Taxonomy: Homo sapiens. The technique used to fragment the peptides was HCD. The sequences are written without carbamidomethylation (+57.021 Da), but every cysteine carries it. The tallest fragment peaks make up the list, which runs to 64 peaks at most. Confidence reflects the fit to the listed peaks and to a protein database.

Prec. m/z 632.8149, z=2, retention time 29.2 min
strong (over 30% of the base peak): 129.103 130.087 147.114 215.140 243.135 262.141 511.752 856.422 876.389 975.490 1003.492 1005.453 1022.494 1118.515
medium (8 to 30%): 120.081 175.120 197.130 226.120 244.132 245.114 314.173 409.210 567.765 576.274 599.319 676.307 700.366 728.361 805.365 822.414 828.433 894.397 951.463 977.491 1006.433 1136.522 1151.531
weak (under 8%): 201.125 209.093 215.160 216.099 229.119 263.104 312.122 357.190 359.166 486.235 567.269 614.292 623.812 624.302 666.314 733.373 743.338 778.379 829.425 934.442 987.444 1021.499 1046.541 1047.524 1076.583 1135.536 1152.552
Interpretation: LEAEREQFDK (99%)
Molecular formula: C54H85N15O20
Monoisotopic mass: 1263.6095 Da
Mass error: +4.5 ppm
Protein: Huntingtin-interacting protein 1-related protein (HIP1R, O75146)
Residues: 20-29
Organism: Homo sapiens
Measured neutral mass: 1263.615 Da
Fragment annotation:
* 147.114 = y1
* 262.141 = y2
* 409.210 = y3
* 666.314 = y5
* 822.414 = y6
* 951.463 = y7
* 1022.494 = y8
* 511.752 = y8^2
* 1151.531 = y9
* 576.274 = y9^2
* 243.135 = b2
* 314.173 = b3
* 599.319 = b5
* 728.361 = b6
* 856.422 = b7
* 1003.492 = b8
* 1118.515 = b9
* 129.103 = y1-H2O
* 130.087 = y1-NH3
* 244.132 = y2-H2O
* 245.114 = y2-NH3
* 567.269 = y9-H2O^2
* 567.765 = y9-NH3^2
* 215.140 = a2
* 700.366 = a6
* 975.490 = a8
* 623.812 = p-H2O^2
* 624.302 = p-NH3^2
* 263.104 = int FD
* 357.190 = int AER
* 486.235 = int EAER
* 120.081 = Imm-F